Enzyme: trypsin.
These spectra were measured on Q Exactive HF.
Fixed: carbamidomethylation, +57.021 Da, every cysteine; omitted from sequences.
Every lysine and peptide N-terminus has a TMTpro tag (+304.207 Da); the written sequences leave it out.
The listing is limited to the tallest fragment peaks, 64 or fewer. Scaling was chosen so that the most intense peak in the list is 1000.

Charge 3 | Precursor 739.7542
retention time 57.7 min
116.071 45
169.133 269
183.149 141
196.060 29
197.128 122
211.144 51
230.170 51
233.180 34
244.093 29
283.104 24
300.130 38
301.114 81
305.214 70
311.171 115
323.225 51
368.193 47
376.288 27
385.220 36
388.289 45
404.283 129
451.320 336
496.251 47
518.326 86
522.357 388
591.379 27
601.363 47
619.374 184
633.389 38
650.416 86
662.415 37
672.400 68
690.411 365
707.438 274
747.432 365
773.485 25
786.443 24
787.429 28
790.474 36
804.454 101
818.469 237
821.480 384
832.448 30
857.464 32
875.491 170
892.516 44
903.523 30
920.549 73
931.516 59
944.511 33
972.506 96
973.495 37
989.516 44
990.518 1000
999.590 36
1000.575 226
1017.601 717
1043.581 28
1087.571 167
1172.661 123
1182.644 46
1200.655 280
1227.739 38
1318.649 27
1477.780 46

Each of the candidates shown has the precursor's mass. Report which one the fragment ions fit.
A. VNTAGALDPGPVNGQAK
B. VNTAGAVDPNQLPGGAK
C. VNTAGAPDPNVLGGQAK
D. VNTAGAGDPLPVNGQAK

D

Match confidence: confident, 99%
Ion assignments: internal-PV-CO (169.133), internal-PL-CO (183.149), internal-PV (197.128), internal-PL (211.144), internal-AGD (244.093), internal-NGQ (300.130), internal-GAGD (301.114), cleaved tag (305.214), internal-PVN (311.171), internal-PVNG (368.193), a1 (376.288), b1 (404.283), y1 (451.320), internal-PVNGQ (496.251), b2 (518.326), y2 (522.357), a3 (591.379), b3-H2O (601.363), b3 (619.374), y3-NH3 (633.389), y3 (650.416), a4 (662.415), b4-H2O (672.400), b4 (690.411), y4 (707.438), b5 (747.432), a6 (790.474), y5-NH3 (804.454), b6 (818.469), y5 (821.480), b7 (875.491), y6-NH3 (903.523), y6 (920.549), b8-H2O (972.506), b8-NH3 (973.495), b8 (990.518), y7-NH3 (1000.575), y7 (1017.601), b9 (1087.571), a10 (1172.661), b10-H2O (1182.644), b10 (1200.655), y9 (1227.739)